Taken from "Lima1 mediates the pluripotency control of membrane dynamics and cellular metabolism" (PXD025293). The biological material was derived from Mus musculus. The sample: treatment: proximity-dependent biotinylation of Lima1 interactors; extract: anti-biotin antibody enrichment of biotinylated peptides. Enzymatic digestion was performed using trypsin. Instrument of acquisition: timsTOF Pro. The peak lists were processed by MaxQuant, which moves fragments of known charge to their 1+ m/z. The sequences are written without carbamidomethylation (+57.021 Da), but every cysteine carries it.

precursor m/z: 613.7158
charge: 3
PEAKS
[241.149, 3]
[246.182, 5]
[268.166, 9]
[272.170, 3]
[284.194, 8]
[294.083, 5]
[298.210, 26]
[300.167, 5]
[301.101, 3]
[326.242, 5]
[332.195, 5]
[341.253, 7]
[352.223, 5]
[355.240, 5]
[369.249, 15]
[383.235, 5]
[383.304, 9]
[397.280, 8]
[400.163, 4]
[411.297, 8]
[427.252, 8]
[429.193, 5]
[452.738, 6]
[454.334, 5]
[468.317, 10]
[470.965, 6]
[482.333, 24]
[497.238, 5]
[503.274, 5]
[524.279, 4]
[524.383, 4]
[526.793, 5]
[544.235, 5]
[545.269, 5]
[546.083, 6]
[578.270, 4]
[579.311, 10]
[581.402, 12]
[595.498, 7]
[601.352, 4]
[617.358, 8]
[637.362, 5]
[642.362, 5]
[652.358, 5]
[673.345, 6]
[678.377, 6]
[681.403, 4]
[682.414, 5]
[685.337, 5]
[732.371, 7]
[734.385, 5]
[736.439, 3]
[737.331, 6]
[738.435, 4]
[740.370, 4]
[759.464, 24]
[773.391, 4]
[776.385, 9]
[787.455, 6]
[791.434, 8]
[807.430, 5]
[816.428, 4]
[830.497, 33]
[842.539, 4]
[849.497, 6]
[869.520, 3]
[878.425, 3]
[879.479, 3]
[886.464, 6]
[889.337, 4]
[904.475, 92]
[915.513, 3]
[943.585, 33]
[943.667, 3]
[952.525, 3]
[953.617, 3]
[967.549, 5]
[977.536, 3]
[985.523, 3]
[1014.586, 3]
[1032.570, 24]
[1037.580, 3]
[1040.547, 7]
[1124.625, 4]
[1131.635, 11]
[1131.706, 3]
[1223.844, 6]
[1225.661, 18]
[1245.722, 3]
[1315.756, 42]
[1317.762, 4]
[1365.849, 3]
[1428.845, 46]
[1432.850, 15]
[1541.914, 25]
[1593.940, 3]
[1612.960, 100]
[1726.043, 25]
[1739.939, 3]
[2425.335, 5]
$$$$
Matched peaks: 579.311: y4; 678.377: y5; 807.430: y6; 904.475: y7; 452.738: y7^2; 1032.570: y8; 1131.635: y9; 1315.756: y11; 1428.845: y12; 1541.914: y13; 1612.960: y14; 1726.043: y15; 298.210: b3; 411.297: b4; 524.383: b5; 886.464: y7-H2O; 284.194: int ALV; 341.253: int LVK; 369.249: int ALLA; 397.280: int LALV; 544.235: int PEVW(diox)
Possible peptides:
* LLALLALVKPEVW(diox)TLK (confidence 0.85)
Calculated mass: 1838.1281 Da
Cleavages seen: 11 of 15
Protein match: Proteasome activator complex subunit 2 (Psme2, P97372)
Position in protein: 100-115
Species: Mus musculus
Precursor neutral mass: 1838.126 Da
Order not fixed by the main ion series: A6-L7, W13-K16